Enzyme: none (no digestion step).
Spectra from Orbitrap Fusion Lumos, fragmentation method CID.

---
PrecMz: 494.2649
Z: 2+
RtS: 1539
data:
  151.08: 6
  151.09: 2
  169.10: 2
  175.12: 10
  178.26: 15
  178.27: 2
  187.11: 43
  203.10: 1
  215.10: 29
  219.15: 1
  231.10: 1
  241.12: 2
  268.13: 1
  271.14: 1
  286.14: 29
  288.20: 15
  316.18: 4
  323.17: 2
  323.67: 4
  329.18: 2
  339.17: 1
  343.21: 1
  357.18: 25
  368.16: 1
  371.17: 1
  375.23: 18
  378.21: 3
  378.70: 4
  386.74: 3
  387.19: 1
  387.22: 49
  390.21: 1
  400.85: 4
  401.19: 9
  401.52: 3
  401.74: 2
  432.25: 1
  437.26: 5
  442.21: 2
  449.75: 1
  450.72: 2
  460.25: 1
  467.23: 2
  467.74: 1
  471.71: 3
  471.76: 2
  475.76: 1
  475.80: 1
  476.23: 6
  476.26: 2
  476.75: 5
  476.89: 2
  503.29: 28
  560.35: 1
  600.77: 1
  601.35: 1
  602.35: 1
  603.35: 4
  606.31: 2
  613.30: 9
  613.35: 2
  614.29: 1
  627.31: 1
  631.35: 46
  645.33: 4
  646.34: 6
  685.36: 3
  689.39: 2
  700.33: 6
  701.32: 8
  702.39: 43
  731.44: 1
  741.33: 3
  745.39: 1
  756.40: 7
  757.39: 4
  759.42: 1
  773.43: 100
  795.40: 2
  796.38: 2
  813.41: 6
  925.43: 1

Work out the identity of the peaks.
175.12 is y1, 187.11 is a2, 215.10 is b2, 268.13 is b3-H2O, 271.14 is internal-AAQ, 286.14 is b3, 288.20 is y2, 316.18 is y5++, 329.18 is a4, 339.17 is b4-H2O, 357.18 is b4, 375.23 is y3, 378.21 is y7-H2O++, 378.70 is y7-NH3++, 387.22 is y7++, 467.23 is b5-H2O, 503.29 is y4, 613.30 is b6, 613.35 is y5-H2O, 631.35 is y5, 685.36 is y6-NH3, 700.33 is b7, 702.39 is y6, 756.40 is y7-NH3, 773.43 is y7, 795.40 is b8-H2O, 796.38 is b8-NH3, 813.41 is b8

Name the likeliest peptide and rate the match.
* DVAAQQSLR (99%)